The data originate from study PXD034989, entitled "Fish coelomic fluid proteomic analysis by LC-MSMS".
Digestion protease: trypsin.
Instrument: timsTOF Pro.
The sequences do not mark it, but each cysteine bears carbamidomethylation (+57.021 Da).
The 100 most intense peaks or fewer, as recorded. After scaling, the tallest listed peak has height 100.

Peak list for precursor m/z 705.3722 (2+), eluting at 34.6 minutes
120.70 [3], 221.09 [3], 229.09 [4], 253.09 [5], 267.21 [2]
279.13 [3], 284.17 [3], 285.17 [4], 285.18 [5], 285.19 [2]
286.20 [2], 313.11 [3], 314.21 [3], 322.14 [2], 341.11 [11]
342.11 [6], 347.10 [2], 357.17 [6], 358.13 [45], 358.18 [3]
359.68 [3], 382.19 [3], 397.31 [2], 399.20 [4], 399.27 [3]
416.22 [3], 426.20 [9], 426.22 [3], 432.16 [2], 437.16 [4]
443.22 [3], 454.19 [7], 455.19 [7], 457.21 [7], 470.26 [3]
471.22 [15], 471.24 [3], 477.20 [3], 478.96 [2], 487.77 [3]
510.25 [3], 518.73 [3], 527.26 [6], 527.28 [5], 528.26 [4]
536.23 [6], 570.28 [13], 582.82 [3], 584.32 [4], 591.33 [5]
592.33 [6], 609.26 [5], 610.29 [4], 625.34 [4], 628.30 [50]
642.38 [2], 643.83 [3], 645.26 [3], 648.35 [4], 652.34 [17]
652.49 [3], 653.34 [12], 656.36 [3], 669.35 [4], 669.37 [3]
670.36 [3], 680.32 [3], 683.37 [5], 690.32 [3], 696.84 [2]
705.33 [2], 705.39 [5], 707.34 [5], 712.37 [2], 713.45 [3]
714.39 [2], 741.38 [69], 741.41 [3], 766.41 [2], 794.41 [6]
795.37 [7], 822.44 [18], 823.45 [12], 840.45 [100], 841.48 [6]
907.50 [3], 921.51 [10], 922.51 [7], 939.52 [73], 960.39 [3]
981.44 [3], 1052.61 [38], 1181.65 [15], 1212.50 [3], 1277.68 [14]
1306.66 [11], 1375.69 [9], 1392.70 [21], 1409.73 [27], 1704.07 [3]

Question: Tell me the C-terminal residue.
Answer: Residue: lysine (K).

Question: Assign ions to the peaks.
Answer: 284.17 is y2 +HK | 399.20 is y3 +D | 527.26 is y4 +Q | 628.30 is y5 +T | 741.38 is y6 +L | 840.45 is y7 +V | 939.52 is y8 +V | 470.26 is y8(2+) | 1052.61 is y9 +L | 1181.65 is y10 +E | 591.33 is y10(2+) | 648.35 is y11(2+) +N | 229.09 is b2 +NN | 358.13 is b3 +E | 471.22 is b4 +L | 570.28 is b5 +V | 669.35 is b6 +V | 610.29 is y5-H2O | 822.44 is y7-H2O | 921.51 is y8-H2O | 582.82 is y10-NH3(2+) | 1277.68 is y11-H2O | 341.11 is b3-NH3 | 454.19 is b4-NH3 | 652.34 is b6-NH3 | 696.84 is p-NH3(2+) | 1409.73 is p | 314.21 is int(VLT) | 528.26 is y4 13C | 653.34 is b6-NH3 13C | 823.45 is y7-H2O 13C | 922.51 is y8-H2O 13C

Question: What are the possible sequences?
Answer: NNELVVLTQDHK
Probability correct: 0.99

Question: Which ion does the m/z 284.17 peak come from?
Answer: The annotation at m/z 284.17 is y2, which stands for the last 2 residues (HK), charge 1+.

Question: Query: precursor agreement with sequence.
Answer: Calculated m/z 705.3728 implies an error of -0.8 ppm.

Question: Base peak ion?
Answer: The signal at m/z 840.45 is annotated y7: the last 7 residues (VLTQDHK), charge 1+.